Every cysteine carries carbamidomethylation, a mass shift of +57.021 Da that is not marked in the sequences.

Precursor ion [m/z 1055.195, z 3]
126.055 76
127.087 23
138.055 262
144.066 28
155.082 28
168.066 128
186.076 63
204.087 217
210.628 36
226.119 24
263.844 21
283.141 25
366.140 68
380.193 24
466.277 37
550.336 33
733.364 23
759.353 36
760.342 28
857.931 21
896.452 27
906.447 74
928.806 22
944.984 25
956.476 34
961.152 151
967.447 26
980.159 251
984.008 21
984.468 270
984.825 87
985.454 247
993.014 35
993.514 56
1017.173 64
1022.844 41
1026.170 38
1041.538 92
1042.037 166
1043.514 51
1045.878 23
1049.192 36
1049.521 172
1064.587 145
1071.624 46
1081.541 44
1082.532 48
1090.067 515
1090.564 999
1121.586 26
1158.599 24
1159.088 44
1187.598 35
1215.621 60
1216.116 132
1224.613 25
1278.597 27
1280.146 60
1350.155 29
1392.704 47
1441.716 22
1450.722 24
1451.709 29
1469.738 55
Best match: PQGPPQQGGHPPPPQGRPQ[+0.9840]GPPQQGGHPRPP
Confidence in the match: 50%
Alternative assignments: PQGPPQQGGHPPPPQ[+0.9840]GRPQGPPQQGGHPRPP [30%]; PQGPPQQGGHPPPPQGRPQGPPQ[+0.9840]QGGHPRPP [5%]; PQGPPQQGGHPPPPQGRPQGPPQQ[+0.9840]GGHPRPP [5%]
Source protein: Salivary acidic proline-rich phosphoprotein 1/2 (PRH1, P02810) | Protein positions: 91-121 | Taxon: Homo sapiens | Precursor neutral mass: 3162.563 Da
Peak labels (top candidate): 127.09 internal-GP-CO; 155.08 internal-GP; 226.12 b2; 283.14 b3; 380.19 b4; 466.28 y4; 733.36 b7; 896.45 y17²⁺; 944.98 y18²⁺; 956.48 y9-NH3; 961.15 y28³⁺; 967.45 b10-NH3; 980.16 y29³⁺; 984.47 b10; 993.51 y19²⁺; 1022.84 y30³⁺; 1042.04 y20²⁺; 1049.19 precursor-H2O³⁺; 1049.52 precursor-NH3³⁺; 1090.56 y21²⁺; 1159.09 y22²⁺; 1187.60 y23²⁺; 1216.12 y24²⁺; 1224.61 y12; 1280.15 y25²⁺; 1392.70 y27²⁺; 1450.72 y14; 1469.74 y29²⁺

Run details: Sample origin: Homo sapiens. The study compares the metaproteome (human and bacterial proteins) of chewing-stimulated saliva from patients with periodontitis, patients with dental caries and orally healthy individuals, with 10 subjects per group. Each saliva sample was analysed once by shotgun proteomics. Fragmented using HCD.